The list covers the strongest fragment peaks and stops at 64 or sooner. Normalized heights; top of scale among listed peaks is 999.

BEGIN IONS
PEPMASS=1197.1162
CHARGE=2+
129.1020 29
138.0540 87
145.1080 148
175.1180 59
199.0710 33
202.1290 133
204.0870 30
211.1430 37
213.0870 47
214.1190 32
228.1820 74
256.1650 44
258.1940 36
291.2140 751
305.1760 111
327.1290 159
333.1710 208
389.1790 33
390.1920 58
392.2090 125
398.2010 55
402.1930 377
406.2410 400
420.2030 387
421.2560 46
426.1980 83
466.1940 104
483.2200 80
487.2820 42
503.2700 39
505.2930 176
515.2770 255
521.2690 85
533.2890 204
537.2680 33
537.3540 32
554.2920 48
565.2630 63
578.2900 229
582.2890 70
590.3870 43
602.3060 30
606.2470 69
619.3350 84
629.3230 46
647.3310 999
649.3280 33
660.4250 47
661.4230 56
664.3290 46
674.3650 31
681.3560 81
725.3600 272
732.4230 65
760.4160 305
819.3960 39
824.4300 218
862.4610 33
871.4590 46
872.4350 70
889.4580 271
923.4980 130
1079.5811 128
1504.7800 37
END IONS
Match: (+144.10)-GMSLNLEPDNVGVVVFGN(+0.98)DK(+144.10) (99%)
PTMs: an iTRAQ 4-plex tag on the N-terminus, deamidation on N18 and an iTRAQ 4-plex tag on K20; Chemical formula: C99[13C]6H169N25[15N]2O34S; Calculated monoisotopic mass: 2392.2188 Da; Precursor error: -0.4 ppm; Explained intensity: 82%; Bonds covered: 15 of 19; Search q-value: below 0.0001; Order not shown by the fragments: P8-V11, G12-V13
Matched peaks: intact tag (145.1080); b1 (202.1290); PD internal (213.0870); NV internal (214.1190); VGV internal (256.1650); y1 (291.2140); a2 (305.1760); PDN internal (327.1290); b2 (333.1710); a3 (392.2090); b3-18 (402.1930); y2 (406.2410); b3 (420.2030); PDNV internal (426.1980); PDNVG internal (483.2200); a4 (505.2930); b4-18 (515.2770); y3 (521.2690); b4 (533.2890); y4 (578.2900); PDNVGV internal (582.2890); a5 (619.3350); b5-18 (629.3230); b5 (647.3310); y5 (725.3600); a6 (732.4230); b6 (760.4160); y6 (824.4300); b7-17 (872.4350); b7 (889.4580); y7 (923.4980); y9 (1079.5811); y13 (1504.7800)

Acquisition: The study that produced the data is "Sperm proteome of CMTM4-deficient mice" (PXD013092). The sample was prepared from Mus musculus. Protease used: trypsin. These spectra were measured on Q Exactive.